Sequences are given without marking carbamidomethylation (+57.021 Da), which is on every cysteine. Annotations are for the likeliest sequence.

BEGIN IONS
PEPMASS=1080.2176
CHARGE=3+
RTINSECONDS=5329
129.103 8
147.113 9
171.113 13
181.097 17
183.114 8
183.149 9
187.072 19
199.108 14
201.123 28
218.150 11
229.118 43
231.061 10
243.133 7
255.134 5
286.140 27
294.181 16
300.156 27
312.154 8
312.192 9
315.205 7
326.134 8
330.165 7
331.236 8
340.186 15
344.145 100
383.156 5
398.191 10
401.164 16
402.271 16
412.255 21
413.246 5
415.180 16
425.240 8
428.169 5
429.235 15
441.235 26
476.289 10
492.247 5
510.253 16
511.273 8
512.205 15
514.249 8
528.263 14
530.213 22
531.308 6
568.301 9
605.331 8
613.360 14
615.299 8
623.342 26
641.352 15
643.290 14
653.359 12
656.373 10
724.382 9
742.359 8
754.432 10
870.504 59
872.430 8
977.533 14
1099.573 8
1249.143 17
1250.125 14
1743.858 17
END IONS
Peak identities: y1-H2O 129.103, y1 147.113, a2 201.123, y2 218.150, b2 229.118, internal DLG 286.140, internal PTI-H2O 294.181, internal LGE 300.156, internal IES-H2O 312.154, internal PTI 312.192, b3-H2O 326.134, internal IES 330.165, y3 331.236, b3 344.145, internal DDLG 401.164, y4 402.271, internal DLGE 415.180, internal PTIE 441.235, b5 514.249, internal PTIES 528.263, y5 531.308, a6 615.299, internal PTIESL 641.352, b6 643.290, internal PNKEAL 653.359, b7 742.359, y8 870.504, y17^2+ 872.430, y10 1099.573, y24^2+ 1249.143, y17 1743.858
Rank 1: LDDLGEVPTIESLIGESSGNLNDPNKEALAK 90%
Mods: none; Monoisotopic mass: 3237.6252 Da; Backbone bonds with an ion: 13 of 30; Taxon: Homo sapiens; Measured neutral mass: 3237.631 Da

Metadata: The biological source of the sample is Homo sapiens. The study characterises protein phosphorylation changes in human primary macrophages infected with influenza A virus (H3N2 Udorn) for 6 hours, compared with uninfected cells. Digested lysates were fractionated by strong cation exchange, and the fractions were phosphopeptide-enriched and analysed by LC-MS/MS. Recorded for this sample: material: primary macrophages; treatment: influenza A virus infection (H3N2 Udorn); time: 6 h; extract: phosphopeptide enrichment (iron affinity); method: Q Exactive positive DDA top10 HCD, 110 min gradient. Fragmentation was done with HCD.